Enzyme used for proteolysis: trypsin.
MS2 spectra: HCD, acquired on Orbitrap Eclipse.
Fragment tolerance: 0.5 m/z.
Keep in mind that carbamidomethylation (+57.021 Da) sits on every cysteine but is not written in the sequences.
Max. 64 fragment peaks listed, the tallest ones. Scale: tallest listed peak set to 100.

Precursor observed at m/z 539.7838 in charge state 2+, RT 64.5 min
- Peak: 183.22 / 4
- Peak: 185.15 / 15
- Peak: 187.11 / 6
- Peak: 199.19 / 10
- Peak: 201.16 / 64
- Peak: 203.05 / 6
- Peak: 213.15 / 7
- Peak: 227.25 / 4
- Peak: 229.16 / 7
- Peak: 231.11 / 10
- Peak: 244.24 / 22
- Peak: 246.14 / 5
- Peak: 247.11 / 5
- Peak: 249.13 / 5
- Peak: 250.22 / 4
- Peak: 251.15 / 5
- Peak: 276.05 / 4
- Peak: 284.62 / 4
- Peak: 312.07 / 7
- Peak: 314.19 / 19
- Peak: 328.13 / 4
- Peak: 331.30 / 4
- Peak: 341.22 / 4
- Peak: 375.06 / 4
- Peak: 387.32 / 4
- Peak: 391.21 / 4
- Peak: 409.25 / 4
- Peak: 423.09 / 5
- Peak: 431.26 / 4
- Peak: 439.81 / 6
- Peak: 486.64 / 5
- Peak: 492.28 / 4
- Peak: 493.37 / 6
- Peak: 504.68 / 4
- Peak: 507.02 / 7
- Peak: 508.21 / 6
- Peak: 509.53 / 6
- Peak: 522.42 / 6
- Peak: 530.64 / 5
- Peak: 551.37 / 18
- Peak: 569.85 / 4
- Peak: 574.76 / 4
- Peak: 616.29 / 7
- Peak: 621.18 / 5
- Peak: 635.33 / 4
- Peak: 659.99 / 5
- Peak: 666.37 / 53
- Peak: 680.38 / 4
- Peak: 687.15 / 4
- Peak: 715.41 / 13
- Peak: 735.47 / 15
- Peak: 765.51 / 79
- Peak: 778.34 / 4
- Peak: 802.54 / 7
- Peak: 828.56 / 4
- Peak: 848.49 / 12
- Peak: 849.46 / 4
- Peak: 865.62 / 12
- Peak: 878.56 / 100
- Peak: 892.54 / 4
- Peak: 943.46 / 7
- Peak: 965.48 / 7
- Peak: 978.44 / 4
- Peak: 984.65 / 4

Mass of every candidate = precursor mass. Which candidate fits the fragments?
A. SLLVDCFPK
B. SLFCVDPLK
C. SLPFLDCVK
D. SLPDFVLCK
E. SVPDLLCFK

(A)

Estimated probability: 99%
Peak labels: 183.22 [b2-H2O] | 201.16 [b2] | 227.25 [y2-NH3] | 244.24 [y2] | 314.19 [b3] | 391.21 [y3] | 439.81 [y7++] | 551.37 [y4] | 666.37 [y5] | 765.51 [y6] | 878.56 [y7]